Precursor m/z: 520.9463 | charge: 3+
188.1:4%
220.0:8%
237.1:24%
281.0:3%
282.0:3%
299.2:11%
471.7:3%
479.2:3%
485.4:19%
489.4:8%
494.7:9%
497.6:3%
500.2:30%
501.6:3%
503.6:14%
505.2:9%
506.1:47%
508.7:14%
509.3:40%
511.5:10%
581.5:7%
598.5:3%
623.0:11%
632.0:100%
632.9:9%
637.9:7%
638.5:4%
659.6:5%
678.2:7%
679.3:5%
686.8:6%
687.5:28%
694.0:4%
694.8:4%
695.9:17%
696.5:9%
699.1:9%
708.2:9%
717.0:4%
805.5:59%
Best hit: (+57.02)-LQTC(+57.02)C(+57.02)DKPLLKK
Confidence: 85%
Elemental formula: C66H117N19O20S2
Mass error: +0.4 ppm
Share of listed intensity explained: 28%
Bond coverage: 4 of 11
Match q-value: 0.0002
From protein: Albumin (Alb, P07724)
Taxon: Mus musculus
Measured neutral mass: 1559.817 Da
Residues the ladder does not order: T3-K7, P8-K11
Assigned peaks: 299.2 -> b2 | 598.5 -> y5 | 623.0 -> y10-H2O++ | 632.0 -> y10++ | 695.9 -> y11++ | 699.1 -> b11-H2O++ | 708.2 -> b11++

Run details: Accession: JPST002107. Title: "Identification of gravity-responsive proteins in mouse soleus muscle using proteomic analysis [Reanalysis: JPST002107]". The sample is from Mus musculus. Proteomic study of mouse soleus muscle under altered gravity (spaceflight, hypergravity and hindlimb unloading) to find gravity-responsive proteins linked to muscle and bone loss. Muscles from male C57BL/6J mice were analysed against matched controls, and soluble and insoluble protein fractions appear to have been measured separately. Sample conditions: strain: C57BL/6J; material: soleus muscle; treatment: hypergravity. Digestion was done with trypsin. The data come from LTQ Orbitrap Elite. Fragment m/z values are accurate only to about 0.5.